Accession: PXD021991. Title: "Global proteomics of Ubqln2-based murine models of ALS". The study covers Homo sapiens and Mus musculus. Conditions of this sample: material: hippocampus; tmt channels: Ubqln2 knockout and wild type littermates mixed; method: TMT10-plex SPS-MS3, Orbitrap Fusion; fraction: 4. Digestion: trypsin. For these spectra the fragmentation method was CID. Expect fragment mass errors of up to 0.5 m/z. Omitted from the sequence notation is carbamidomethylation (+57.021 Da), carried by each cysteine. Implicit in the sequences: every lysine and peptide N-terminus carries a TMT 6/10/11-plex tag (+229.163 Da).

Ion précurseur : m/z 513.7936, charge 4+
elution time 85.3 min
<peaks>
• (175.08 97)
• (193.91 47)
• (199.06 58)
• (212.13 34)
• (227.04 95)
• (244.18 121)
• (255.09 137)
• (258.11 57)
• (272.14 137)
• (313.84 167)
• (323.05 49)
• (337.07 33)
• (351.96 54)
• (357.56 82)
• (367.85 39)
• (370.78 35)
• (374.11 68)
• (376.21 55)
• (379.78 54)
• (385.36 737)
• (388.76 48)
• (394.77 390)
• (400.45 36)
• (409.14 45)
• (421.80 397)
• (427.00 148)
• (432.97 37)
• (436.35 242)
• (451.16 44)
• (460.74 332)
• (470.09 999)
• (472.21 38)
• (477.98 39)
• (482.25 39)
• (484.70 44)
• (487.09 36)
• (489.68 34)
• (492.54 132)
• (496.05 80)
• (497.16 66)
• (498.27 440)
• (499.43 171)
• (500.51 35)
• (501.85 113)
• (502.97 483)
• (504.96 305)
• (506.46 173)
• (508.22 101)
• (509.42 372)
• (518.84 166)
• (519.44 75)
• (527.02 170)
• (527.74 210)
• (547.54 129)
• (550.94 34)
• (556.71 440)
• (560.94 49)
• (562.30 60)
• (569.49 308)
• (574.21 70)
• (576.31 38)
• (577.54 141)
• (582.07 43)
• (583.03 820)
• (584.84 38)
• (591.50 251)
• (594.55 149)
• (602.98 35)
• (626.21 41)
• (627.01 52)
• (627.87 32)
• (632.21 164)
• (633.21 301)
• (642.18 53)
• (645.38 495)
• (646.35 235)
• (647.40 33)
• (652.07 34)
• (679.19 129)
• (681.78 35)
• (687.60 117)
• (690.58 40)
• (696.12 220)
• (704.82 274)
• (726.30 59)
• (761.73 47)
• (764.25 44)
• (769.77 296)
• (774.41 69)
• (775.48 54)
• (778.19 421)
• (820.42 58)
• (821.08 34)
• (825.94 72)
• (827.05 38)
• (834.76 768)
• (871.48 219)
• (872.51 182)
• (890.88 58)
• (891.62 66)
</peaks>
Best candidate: RESTRPPQPEFLLPR
Posterior probability: 99%
Explained intensity: 47% | Cleavages seen: 8 of 14 | Neutral mass: 2051.145 Da | Stretches of unproven order: R1-P7
Peak identities: 175.08 -> y1+ | 272.14 -> y2+ | 385.36 -> y3+ | 498.27 -> y4+ | 645.38 -> y5+ | 774.41 -> y6+ | 871.48 -> y7+ | 436.35 -> y7++ | 527.74 -> b7++ | 591.50 -> b8++ | 394.77 -> b8+++ | 704.82 -> b10++ | 470.09 -> b10+++ | 778.19 -> b11++ | 834.76 -> b12++ | 594.55 -> b13+++ | 255.09 -> y2-NH3+ | 556.71 -> b12+++ or y14+++ | 509.42 -> prec-H2O++++ | 499.43 -> y4+ M+1 | 646.35 -> y5+ M+1